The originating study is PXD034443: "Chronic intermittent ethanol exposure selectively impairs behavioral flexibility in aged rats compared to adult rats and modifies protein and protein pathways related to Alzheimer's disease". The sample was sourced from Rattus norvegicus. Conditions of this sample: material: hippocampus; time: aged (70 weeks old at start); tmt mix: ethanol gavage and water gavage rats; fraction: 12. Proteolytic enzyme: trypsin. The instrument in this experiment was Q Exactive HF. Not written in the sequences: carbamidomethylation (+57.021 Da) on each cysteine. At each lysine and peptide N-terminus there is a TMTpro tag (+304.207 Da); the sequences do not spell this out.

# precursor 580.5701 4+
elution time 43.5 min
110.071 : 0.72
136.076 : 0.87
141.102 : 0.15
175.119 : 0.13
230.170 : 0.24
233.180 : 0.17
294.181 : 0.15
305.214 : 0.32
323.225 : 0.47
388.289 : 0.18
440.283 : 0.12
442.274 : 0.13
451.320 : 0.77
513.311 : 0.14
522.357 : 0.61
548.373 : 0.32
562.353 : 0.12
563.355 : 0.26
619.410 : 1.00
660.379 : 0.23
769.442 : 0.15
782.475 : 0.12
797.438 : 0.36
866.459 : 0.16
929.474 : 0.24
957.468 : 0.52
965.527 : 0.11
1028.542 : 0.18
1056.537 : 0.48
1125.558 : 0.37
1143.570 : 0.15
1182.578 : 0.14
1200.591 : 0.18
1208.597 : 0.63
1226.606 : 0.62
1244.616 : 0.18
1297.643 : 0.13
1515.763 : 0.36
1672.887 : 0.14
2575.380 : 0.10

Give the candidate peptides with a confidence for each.
HAFHCVSTPPVYPAK
Certainty: confident, 99%

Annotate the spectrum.
619.410	y3
136.076	imm. Y
451.320	y1
110.071	imm. H
1226.606	b8-H2O
522.357	y2
957.468	b5
1056.537	b6
1125.558	b7-H2O
797.438	b4
305.214	whole tag
929.474	a5
660.379	b3
1244.616	b8
1028.542	a6
294.181	internal PPV
769.442	a4
1143.570	b7
513.311	b2
442.274	b1
782.475	y4

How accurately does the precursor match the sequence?
The m/z should be 580.5695 in theory, so the error is +0.9 ppm.